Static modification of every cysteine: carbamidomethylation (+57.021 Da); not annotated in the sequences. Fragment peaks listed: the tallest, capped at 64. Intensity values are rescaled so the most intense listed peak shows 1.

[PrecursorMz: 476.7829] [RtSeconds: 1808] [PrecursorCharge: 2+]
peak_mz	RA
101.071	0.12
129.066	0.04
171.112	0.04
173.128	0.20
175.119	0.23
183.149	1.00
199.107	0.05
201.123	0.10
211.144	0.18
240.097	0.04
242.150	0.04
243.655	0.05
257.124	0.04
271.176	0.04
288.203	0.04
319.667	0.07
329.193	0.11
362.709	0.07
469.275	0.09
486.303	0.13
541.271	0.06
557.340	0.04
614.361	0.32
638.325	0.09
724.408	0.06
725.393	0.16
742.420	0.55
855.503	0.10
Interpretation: PIQGAPTIR
Match probability: 0.99
Modified residues: none
Formula: C42H73N13O12
Calculated monoisotopic mass: 951.5502 Da
Error: +1.1 ppm
Matched intensity: 84%
Bond coverage: 7 of 8
Protein match: Insulin-like growth factor-binding protein 2 (Igfbp2, P47877)
Species: Mus musculus
Observed mass: 951.551 Da
Stretches of unproven order: P6-T7
Labelled peaks:
a2+: 183.15
y7+: 742.42
y6+: 614.36
y1+: 175.12
b2+: 211.14
y7-NH3+: 725.39
y4+: 486.30
Imm-Q: 101.07
y8+: 855.50
y4-NH3+: 469.28
y7-H2O++: 362.71
y7-H2O+: 724.41
internal-PT: 199.11
y4++: 243.66
internal-GA: 129.07
internal-PT-CO: 171.11
y2-NH3+: 271.18
internal-IQ: 242.15
internal-QGA: 257.12
y5+: 557.34
y2+: 288.20

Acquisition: Sampled organism(s): Mus musculus. Recorded for this sample: strain: CD1; material: plasma; extract: heparin-bound fraction; health: normal pancreas. The proteins had been digested by trypsin. Note that the instrument was Q Exactive.